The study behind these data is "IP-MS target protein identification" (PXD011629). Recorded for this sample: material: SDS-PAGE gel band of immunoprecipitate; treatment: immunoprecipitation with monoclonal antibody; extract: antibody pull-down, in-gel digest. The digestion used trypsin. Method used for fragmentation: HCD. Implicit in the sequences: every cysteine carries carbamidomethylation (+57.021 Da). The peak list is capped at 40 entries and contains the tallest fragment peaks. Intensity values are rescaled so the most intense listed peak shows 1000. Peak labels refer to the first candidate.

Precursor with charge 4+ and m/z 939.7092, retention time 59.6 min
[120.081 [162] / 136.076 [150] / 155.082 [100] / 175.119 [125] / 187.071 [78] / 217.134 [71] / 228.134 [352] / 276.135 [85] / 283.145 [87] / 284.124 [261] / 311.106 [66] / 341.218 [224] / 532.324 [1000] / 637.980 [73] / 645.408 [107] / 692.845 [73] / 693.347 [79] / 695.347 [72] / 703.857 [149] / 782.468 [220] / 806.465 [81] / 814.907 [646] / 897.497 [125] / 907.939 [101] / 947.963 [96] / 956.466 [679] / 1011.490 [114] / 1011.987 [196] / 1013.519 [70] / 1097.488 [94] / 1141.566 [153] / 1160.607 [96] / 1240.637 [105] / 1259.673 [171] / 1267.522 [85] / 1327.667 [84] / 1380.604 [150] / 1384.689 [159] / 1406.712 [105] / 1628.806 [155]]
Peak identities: y1+ +R (175.119), y4+ +PFL (532.324), y5+ +I (645.408), y6+ +H (782.468), y7+ +D (897.497), y9+ +ED (1141.566), y10+ +V (1240.637), y11+ +S (1327.667), y12+ +G (1384.689), y12++ (692.845), y14+ +PF (1628.806), y14++ (814.907), y16++ +GE (907.939), y17++ +P (956.466), y17+++ (637.980), b2+ +LN (228.134), b3+ +L (341.218), b10+ (1160.607), b11+ +V (1259.673), b12+ +M(+15.99) (1406.712), b12++ (703.857), y18-H2O++ (1011.490), y18-NH3++ (1011.987), b12-NH3++ (695.347), int PG (155.082), int GE (187.071), int FQ (276.135), int PGE (284.124), int M(+15.99)Y (311.106), imm. F (120.081), imm. Y (136.076), y12++ iso1 (693.347)
Peptide call: LNLLQSHPQEVM(+15.99)YFQPGEPFGSVEDDHIPFLR (prob. 99%)
Formula: C171H251N43O51S; Calculated mass: 3754.8090 Da; Error: -0.3 ppm; Matched intensity: 90%; Bonds covered: 17 of 31; Protein: Glutaminyl-peptide cyclotransferase-like protein (QPCTL, Q9NXS2); Location: 302-333; Organism: Homo sapiens